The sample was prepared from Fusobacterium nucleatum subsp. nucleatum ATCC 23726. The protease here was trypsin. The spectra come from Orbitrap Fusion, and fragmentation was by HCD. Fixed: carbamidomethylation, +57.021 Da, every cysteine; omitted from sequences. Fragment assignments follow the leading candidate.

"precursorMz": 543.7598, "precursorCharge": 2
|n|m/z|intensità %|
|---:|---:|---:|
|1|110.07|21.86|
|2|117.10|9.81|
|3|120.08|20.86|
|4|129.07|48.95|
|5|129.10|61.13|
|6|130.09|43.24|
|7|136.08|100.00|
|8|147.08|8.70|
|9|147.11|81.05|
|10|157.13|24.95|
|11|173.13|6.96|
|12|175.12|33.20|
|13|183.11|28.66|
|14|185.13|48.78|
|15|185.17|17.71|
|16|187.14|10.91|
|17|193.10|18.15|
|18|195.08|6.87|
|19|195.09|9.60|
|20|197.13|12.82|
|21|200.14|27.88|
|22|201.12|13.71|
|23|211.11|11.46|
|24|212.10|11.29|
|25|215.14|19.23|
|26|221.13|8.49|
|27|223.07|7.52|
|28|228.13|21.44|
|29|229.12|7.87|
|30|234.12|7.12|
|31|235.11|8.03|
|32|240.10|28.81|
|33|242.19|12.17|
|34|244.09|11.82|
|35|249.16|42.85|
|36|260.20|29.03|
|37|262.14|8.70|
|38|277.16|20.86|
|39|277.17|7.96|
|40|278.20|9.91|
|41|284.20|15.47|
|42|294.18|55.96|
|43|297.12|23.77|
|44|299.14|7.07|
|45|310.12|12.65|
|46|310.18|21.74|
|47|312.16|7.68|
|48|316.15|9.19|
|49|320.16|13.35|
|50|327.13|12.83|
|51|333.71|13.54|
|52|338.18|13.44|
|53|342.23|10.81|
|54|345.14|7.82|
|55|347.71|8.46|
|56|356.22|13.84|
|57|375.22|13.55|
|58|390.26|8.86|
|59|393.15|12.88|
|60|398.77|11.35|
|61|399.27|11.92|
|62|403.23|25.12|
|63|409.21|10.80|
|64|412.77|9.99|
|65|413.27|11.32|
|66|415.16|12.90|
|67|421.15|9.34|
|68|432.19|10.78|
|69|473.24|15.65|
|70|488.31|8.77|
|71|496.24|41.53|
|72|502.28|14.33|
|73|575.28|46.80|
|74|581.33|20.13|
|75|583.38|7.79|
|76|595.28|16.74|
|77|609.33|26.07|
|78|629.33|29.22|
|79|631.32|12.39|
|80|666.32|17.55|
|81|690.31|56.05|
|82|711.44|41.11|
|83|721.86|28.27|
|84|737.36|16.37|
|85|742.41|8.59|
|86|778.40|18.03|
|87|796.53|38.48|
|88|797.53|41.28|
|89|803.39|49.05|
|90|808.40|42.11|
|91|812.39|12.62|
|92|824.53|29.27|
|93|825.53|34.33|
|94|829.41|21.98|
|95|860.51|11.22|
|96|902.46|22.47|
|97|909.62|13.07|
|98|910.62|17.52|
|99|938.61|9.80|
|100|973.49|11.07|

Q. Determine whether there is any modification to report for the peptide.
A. Yes, the peptide has deamidation on N7.

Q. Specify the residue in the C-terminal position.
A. It is lysine (K).

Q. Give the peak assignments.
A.
  120.08 imm. F
  129.10 y1-H2O
  130.09 y1-NH3
  136.08 imm. Y
  147.11 y1
  240.10 b2-H2O
  277.16 y2-NH3
  294.18 y2
  297.12 b3-H2O
  316.15 int ISN(deam)
  409.21 y3
  496.24 y4
  609.33 y5
  812.39 y7-NH3
  829.41 y7

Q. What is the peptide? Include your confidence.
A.
- EQGYISN(deam)FK (confidence 99%)

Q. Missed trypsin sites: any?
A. No, none.

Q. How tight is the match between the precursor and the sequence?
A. By calculation the m/z is 543.7587, which means an error of +1.9 ppm.

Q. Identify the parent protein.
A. Small ribosomal subunit protein uS8 (rpsH, Q8RIH0), residues 42 to 50.

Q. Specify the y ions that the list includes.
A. y1, y2, y3, y4, y5 and y7.